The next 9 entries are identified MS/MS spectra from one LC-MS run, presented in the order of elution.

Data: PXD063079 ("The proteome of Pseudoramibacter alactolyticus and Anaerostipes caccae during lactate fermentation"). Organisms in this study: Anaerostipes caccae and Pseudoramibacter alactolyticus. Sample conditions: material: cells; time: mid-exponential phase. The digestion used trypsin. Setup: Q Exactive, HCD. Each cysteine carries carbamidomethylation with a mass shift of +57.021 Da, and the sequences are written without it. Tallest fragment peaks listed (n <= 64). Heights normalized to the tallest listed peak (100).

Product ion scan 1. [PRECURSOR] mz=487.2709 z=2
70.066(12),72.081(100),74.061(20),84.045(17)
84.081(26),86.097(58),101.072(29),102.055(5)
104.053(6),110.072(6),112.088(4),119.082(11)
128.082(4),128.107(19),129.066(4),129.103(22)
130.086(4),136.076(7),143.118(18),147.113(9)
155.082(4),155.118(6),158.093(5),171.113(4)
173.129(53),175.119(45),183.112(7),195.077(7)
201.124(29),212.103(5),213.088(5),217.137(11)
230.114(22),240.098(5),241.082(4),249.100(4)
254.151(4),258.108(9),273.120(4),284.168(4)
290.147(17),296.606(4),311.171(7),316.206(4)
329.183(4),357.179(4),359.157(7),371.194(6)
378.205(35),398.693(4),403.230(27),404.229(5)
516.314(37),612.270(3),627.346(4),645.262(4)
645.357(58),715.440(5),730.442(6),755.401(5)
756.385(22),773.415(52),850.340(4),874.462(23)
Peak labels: 72.081: V immonium | 645.357: y5 | 86.097: L/I immonium | 173.129: a2 | 773.415: y6 | 175.119: y1 | 516.314: y4 | 378.205: y6-H2O²⁺ | 101.072: Q immonium | 201.124: b2 | 403.230: y3 | 874.462: y7 | 756.385: y6-NH3 | 230.114: internal-TQ | 74.061: T immonium | 290.147: y2 | 84.045: E-H2O immonium | 258.108: internal-QE | 311.171: b3-H2O | 183.112: b2-H2O | 359.157: internal-TQE | 371.194: internal-QEI | 212.103: internal-TQ-H2O | 240.098: internal-QE-H2O | 102.055: E immonium | 755.401: y6-H2O | 158.093: y1-NH3 | 273.120: y2-NH3 | 627.346: y5-H2O | 112.088: R-NH3 immonium | 329.183: b3
Call: VTQEIIDR, 99%
Measured neutral mass: 972.527 Da

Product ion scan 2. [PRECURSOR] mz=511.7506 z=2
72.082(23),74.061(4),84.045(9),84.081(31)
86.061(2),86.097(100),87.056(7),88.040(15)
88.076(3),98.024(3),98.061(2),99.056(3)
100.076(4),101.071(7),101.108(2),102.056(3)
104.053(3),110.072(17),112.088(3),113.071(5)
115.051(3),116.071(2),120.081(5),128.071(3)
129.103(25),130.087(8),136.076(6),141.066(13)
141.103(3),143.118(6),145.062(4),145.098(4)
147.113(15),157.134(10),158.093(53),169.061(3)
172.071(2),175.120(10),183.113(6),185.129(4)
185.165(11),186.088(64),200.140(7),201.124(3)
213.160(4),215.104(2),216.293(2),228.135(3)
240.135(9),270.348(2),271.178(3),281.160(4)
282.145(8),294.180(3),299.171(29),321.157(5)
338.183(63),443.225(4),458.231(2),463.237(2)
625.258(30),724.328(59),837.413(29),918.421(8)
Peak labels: 86.097: L/I immonium | 186.088: b2 | 338.183: y2 | 724.328: y6 | 158.093: a2 | 625.258: y5 | 837.413: y7 | 299.171: b3 | 72.082: V immonium | 88.040: D immonium | 185.165: internal-IV-CO | 157.134: internal-AI-CO | 175.120: y1 | 282.145: b3-NH3 | 87.056: a1 | 136.076: Y immonium | 321.157: y2-NH3 | 213.160: internal-IV | 185.129: internal-AI | 281.160: b3-H2O | 271.178: a3 | 169.061: b2-NH3 | 112.088: R-NH3 immonium | 215.104: internal-VD
Call: NAIVDGDYR, 99%
Measured neutral mass: 1021.487 Da

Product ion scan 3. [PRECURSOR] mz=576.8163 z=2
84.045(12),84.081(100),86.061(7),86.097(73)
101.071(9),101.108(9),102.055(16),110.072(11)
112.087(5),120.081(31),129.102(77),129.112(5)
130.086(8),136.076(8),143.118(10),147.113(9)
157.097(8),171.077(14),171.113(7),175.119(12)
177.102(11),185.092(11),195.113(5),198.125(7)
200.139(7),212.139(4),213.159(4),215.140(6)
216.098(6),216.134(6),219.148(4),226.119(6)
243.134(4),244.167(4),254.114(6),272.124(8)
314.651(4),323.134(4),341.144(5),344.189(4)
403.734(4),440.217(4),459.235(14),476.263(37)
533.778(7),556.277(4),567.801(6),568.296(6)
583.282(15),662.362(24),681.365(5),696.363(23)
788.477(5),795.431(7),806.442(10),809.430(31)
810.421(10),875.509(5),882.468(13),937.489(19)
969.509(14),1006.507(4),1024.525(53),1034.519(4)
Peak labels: 84.081: K-NH3 immonium | 1024.525: y9 | 476.263: y4 | 120.081: F immonium | 809.430: y7 | 662.362: y6 | 937.489: y8 | 459.235: y4-NH3 | 175.119: y1 | 84.045: Q-NH3 immonium | 101.071: Q immonium | 101.108: a1 | 198.125: b2-H2O | 568.296: parent-NH3²⁺ | 567.801: parent-H2O²⁺ | 216.134: b2 | 129.112: R immonium | 112.087: R-NH3 immonium | 1006.507: y9-H2O | 344.189: b3
Call: KSQFSVPGFR, 90%
Measured neutral mass: 1151.618 Da

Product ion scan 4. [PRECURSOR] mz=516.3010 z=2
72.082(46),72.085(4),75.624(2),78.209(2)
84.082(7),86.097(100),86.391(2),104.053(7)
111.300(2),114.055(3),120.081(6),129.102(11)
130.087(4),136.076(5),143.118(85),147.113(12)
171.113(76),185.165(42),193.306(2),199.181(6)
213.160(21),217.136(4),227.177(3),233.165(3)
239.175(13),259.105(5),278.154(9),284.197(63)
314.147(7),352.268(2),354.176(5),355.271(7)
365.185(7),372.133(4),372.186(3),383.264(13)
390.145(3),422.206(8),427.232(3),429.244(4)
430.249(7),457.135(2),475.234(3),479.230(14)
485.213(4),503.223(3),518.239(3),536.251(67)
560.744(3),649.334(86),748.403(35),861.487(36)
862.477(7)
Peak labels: 86.097: L/I immonium | 649.334: y7 | 143.118: a2 | 171.113: b2 | 536.251: y6 | 284.197: b3 | 72.082: V immonium | 185.165: internal-VL-CO | 861.487: y9 | 748.403: y8 | 213.160: internal-VL | 479.230: y5 | 383.264: b4 | 147.113: y1 | 129.102: y1-H2O | 278.154: y2 | 422.206: y4 | 365.185: y3 | 355.271: a4 | 84.082: K-NH3 immonium | 104.053: M immonium | 259.105: internal-GGGS | 130.087: y1-NH3 | 518.239: y6-H2O
Call: AVLVLGGGSMK, 99%
Measured neutral mass: 1030.587 Da

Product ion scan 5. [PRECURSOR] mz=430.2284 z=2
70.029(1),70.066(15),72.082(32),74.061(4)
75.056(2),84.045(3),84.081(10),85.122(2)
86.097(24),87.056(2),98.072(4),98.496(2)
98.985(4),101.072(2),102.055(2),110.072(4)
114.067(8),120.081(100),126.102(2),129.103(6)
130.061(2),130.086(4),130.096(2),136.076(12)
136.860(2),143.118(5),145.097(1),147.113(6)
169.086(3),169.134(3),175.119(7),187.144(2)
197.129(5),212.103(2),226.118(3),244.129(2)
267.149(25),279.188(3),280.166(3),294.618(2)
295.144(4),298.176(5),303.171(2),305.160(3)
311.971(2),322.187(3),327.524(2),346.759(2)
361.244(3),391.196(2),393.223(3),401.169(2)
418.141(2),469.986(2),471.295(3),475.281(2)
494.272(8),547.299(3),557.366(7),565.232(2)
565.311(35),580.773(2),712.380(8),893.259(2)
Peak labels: 120.081: F immonium | 565.311: y5 | 267.149: a2 | 712.380: y6 | 494.272: y4 | 175.119: y1 | 295.144: b2 | 74.061: T immonium | 547.299: y5-H2O | 305.160: y2-NH3 | 322.187: y2 | 226.118: internal-ATA-H2O | 393.223: y3 | 391.196: internal-FATA | 244.129: internal-ATA
Call: FFATAFR, 99%
Measured neutral mass: 858.442 Da

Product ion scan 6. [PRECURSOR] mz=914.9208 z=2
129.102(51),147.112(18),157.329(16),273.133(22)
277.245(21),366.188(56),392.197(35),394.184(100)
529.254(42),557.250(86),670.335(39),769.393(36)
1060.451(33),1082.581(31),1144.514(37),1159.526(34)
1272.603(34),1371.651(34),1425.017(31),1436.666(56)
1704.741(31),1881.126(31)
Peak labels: 394.184: b4 | 557.250: b5 | 366.188: a4 | 129.102: y1-H2O | 529.254: a5 | 670.335: b6 | 769.393: b7 | 392.197: y3 | 1272.603: y11 | 1159.526: y10 | 1060.451: y9 | 147.112: y1
Call: ANAHYIVTEYGM[+15.9949]ANMK, 85%; else ANAHYIVTEYGMANM[+15.9949]K, 5%
Positional isomers that this scan does not fully resolve.
Measured neutral mass: 1827.827 Da

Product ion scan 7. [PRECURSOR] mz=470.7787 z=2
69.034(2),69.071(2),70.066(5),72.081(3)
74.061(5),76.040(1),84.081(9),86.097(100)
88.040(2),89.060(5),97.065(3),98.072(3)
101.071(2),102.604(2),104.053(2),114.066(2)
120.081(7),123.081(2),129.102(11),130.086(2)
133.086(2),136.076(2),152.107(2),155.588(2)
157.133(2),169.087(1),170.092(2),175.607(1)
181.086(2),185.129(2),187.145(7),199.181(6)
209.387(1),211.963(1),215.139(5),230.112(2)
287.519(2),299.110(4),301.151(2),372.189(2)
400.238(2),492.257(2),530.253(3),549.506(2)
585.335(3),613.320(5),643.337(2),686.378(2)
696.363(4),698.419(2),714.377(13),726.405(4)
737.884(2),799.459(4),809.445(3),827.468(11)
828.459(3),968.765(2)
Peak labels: 86.097: L/I immonium | 129.102: y1-H2O | 827.468: y7 | 84.081: K-NH3 immonium | 187.145: a2 | 74.061: T immonium | 613.320: y5 | 215.139: b2 | 726.405: y6 | 809.445: y7-H2O | 130.086: y1-NH3 | 88.040: D immonium
Call: ITIDHITK, 85%; else other, 15%
Measured neutral mass: 939.543 Da

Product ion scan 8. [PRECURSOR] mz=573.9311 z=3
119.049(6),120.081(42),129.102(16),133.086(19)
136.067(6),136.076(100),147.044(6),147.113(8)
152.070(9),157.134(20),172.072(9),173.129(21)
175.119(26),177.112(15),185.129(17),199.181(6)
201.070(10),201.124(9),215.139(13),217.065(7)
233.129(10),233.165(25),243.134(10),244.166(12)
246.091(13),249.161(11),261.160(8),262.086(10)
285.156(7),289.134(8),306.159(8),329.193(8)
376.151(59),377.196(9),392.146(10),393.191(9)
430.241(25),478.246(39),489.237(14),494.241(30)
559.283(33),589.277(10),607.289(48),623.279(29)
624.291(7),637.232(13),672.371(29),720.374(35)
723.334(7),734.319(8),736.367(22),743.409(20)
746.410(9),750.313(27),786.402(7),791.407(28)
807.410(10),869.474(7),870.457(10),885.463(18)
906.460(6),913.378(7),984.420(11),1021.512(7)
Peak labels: 136.076: Y immonium | 376.151: internal-PYD | 559.283: y5-CH4SO | 494.241: y4 | 623.279: y5 | 672.371: y6-CH4SO | 750.313: b6 | 175.119: y1 | 430.241: y4-CH4SO | 736.367: y6 | 743.409: y7-CH4SO | 489.237: internal-PYDL | 637.232: b5 | 984.420: b8 | 807.410: y7 | 262.086: b2 | 393.191: y3 | 329.193: y3-CH4SO | 723.334: internal-PYDLYA | 913.378: b7
Call: M[+15.9949]NPYDLYALETAM[+15.9949]R, 98%
Measured neutral mass: 1718.771 Da

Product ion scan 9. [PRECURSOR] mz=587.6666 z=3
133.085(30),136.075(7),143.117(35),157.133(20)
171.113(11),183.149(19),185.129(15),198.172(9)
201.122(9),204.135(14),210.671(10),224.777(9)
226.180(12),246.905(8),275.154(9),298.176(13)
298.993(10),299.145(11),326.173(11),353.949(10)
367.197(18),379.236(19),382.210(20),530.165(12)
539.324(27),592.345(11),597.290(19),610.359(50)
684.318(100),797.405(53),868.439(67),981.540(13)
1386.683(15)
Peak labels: 684.318: y6 | 868.439: y8 | 797.405: y7 | 143.117: a2 | 157.133: internal-AI-CO | 597.290: y5 | 367.197: y3 | 185.129: internal-AI | 204.135: y2 | 981.540: y9 | 298.176: internal-PLS | 171.113: b2 | 299.145: y5²⁺ | 201.122: internal-LS | 136.075: Y immonium
Call: GIPLSVAAAIAISETYGK, 90%
Measured neutral mass: 1759.978 Da